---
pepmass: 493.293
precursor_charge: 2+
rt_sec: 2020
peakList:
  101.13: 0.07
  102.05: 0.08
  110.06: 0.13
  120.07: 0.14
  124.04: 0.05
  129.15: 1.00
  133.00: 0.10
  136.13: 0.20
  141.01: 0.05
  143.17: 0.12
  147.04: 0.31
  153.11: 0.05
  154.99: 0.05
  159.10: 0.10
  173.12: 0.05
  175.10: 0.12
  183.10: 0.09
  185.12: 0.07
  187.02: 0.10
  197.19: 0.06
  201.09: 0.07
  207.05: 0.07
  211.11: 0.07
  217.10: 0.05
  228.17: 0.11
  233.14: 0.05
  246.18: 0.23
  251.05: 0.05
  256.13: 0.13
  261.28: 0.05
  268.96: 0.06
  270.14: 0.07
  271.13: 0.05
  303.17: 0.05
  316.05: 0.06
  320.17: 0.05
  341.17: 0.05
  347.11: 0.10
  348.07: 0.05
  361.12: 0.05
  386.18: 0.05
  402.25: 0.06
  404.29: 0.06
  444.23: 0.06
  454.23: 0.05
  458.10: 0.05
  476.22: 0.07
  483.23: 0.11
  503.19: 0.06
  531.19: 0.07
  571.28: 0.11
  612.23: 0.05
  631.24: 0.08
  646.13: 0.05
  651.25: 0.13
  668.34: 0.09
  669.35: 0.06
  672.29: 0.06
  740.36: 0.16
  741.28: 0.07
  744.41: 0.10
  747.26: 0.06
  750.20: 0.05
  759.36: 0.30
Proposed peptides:
1) AGLLNRDVK, 99%
Modifications: none
Calculated mass: 984.5716 Da
Bonds covered: 5 of 8
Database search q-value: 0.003
Precursor neutral mass: 984.571 Da
Stretches of unproven order: A1-L3, N5-R6
Annotation: y1+ (147.04), y2+ (246.18), y3+ (361.12), y5+ (631.24), y6+ (744.41), b7+ (740.36), y2-H2O+ (228.17), a2+ (101.13), b2+ or y1-H2O+ (129.15), b7+ 13C (741.28)

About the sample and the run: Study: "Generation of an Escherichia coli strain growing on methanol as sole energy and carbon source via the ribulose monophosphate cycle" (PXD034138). Sample from Escherichia coli. Proteolysis was carried out with trypsin. Measurements were performed with Orbitrap Fusion Lumos as the instrument. Fragment m/z values are accurate only to about 0.5.